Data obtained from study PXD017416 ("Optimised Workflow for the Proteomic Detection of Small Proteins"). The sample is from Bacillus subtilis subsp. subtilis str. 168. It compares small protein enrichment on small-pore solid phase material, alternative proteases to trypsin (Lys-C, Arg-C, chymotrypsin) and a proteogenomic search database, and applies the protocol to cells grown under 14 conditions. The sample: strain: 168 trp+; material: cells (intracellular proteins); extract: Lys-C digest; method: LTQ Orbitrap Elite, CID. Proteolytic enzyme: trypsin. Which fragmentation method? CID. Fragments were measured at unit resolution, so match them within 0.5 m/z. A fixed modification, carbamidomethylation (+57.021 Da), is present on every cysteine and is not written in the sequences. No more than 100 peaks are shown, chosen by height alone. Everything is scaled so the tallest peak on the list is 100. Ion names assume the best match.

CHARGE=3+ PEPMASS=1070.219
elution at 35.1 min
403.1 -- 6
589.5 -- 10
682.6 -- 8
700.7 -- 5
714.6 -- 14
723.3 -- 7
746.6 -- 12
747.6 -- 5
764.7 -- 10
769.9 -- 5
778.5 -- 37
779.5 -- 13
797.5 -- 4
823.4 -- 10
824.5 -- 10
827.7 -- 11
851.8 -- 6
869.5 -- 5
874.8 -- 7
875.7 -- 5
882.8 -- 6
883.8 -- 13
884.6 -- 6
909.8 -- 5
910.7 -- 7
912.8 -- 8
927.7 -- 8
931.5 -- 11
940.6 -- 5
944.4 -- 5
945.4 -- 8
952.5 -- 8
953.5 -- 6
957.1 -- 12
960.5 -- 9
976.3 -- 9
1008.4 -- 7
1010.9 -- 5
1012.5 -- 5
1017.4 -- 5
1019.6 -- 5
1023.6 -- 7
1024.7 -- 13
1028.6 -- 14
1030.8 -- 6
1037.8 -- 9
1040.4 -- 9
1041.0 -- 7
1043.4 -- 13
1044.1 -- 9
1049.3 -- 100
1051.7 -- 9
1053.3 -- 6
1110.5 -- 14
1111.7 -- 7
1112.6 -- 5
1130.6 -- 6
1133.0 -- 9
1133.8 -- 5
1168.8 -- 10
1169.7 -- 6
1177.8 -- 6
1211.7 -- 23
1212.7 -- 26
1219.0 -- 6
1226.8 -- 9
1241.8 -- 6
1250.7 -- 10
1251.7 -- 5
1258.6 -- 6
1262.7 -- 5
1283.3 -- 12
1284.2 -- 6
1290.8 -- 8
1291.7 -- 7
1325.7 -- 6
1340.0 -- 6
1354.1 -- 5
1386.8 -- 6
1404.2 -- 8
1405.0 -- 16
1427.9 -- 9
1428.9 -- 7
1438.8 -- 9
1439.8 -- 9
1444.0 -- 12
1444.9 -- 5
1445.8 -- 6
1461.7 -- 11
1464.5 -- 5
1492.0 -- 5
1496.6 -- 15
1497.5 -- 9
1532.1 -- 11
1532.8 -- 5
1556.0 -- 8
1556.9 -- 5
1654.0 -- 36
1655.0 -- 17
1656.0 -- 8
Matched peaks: 945.4 is y9, 1258.6 is y12, 1386.8 is y14, 1444.0 is y15, 1654.0 is y17, 827.7 is y17²⁺, 931.5 is b8, 1030.8 is b9, 1177.8 is b10, 1290.8 is b11, 1427.9 is b12, 714.6 is b12²⁺, 1556.0 is b13, 778.5 is b13²⁺, 883.8 is b15²⁺, 976.3 is b18²⁺, 1040.4 is b19²⁺, 1133.0 is b21²⁺, 1283.3 is b24²⁺, 1340.0 is b25²⁺, 1404.2 is b26²⁺, 1496.6 is b28²⁺, 1532.1 is b29²⁺, 927.7 is y9-H2O, 1241.8 is y12-NH3, 589.5 is b10²⁺ or b15³⁺, 1291.7 is b11 isotope, 1428.9 is b12 isotope, 1444.9 is y15 isotope, 1655.0 is y17 isotope
Peptide candidates:
  RYALPNSEVM(ox)IHQPLGGAQGQATEIEIAAK	confident, 99%
Mods: oxidation on M10; Formula: C139H226N40O45S; Monoisotopic mass: 3207.6346 Da; Share of listed intensity explained: 34%; Bonds covered: 16 of 29; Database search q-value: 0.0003; Protein: ATP-dependent Clp protease proteolytic subunit (clpP, P80244); Residues the ladder does not order: R1-E8, P14-L15, G17-A18, G20-Q21, A22-E24, I27-A28